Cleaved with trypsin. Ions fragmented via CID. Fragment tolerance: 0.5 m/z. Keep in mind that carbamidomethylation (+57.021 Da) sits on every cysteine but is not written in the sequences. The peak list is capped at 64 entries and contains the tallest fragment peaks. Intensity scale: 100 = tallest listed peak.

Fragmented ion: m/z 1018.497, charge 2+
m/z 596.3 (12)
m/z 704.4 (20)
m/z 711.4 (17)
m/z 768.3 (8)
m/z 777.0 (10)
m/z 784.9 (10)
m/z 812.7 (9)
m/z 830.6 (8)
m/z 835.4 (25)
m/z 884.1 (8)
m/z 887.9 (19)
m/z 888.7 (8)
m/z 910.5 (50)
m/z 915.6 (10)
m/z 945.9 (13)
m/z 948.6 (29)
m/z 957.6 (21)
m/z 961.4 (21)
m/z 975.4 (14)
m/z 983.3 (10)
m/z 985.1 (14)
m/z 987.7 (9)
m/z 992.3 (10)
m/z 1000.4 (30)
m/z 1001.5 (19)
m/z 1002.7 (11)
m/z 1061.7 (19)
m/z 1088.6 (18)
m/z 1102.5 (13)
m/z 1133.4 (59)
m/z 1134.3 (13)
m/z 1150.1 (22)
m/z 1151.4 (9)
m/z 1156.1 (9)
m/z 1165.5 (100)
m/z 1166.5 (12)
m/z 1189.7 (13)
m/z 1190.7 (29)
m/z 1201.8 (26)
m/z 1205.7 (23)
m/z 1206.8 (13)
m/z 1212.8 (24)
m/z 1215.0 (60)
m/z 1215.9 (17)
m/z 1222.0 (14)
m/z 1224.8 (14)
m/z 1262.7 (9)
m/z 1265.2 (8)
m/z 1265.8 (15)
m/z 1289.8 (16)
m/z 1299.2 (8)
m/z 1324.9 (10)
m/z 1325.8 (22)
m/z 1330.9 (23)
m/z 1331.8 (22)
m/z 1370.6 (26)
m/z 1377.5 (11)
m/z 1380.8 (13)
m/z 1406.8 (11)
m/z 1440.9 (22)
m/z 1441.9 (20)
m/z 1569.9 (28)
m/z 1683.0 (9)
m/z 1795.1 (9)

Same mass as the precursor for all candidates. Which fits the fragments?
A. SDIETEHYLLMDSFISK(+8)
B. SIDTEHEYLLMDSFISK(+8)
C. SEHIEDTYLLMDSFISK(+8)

Best fit: C

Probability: 0.99
Assignments: 596.3 (b5); 704.4 (y6); 711.4 (b6); 812.7 (b7); 835.4 (y7); 910.5 (y15++); 948.6 (y8); 957.6 (b8-H2O); 975.4 (b8 or y16++); 1061.7 (y9); 1088.6 (b9); 1201.8 (b10); 1224.8 (y10); 1325.8 (y11); 1440.9 (y12); 1441.9 (y12 M+1); 1569.9 (y13); 1683.0 (y14); 1795.1 (b15)